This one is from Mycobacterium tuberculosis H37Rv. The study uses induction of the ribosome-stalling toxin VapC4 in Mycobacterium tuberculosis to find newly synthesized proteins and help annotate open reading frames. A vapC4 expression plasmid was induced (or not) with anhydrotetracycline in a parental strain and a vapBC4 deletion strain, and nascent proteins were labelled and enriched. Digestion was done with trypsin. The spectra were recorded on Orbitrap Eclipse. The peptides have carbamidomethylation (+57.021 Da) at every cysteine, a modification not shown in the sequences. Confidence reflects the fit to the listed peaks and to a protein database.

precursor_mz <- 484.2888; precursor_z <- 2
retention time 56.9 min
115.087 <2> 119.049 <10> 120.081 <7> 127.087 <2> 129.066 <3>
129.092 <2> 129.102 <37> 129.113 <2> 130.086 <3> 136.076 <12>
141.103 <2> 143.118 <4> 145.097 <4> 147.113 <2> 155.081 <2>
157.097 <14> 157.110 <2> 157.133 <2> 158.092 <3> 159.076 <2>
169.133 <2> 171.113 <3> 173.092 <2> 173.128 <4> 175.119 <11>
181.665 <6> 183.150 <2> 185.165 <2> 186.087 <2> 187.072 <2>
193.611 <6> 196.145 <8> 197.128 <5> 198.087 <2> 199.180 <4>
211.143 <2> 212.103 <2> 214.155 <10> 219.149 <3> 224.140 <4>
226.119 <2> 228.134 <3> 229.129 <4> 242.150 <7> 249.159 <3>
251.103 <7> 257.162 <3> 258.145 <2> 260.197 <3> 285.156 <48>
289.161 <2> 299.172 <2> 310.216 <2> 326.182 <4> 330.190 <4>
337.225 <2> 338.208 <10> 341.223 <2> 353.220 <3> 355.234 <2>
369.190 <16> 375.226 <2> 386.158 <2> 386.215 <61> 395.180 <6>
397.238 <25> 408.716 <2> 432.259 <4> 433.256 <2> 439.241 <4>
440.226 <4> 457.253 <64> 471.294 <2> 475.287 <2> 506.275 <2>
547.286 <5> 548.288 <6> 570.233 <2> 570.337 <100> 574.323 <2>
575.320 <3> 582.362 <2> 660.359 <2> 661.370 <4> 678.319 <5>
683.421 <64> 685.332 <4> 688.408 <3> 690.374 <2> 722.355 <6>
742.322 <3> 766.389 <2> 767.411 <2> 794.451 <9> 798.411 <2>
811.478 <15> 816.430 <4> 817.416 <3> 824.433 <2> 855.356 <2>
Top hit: GVQILAPGGR
P(correct): 99%
Not ruled out: none found
Mods: none | Formula: C42H74N14O12 | Matched intensity: 64% | Cleavages seen: 7 of 9 | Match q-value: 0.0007 | From protein: Phenolphthiocerol/phthiocerol polyketide synthase subunit C (ppsC, P96202) | Protein positions: 1680-1689 | Species: Mycobacterium tuberculosis
Fragment assignments: {"127.087": "int. PG-CO", "129.102": "a2", "129.113": "imm(R)", "155.081": "int. PG", "157.097": "b2", "157.110": "y1-H2O", "158.092": "y1-NH3", "175.119": "y1", "212.103": "int. PGG", "214.155": "int. QI-CO", "226.119": "int. APG", "228.134": "int. VQ", "229.129": "y5++", "242.150": "int. QI", "257.162": "a3", "285.156": "b3", "289.161": "y3", "355.234": "int. QIL", "369.190": "y4-NH3", "386.215": "y4", "440.226": "y5-NH3", "457.253": "y5", "475.287": "prec-H2O++", "570.337": "y6", "582.362": "b6", "683.421": "y7", "794.451": "y8-NH3", "811.478": "y8"}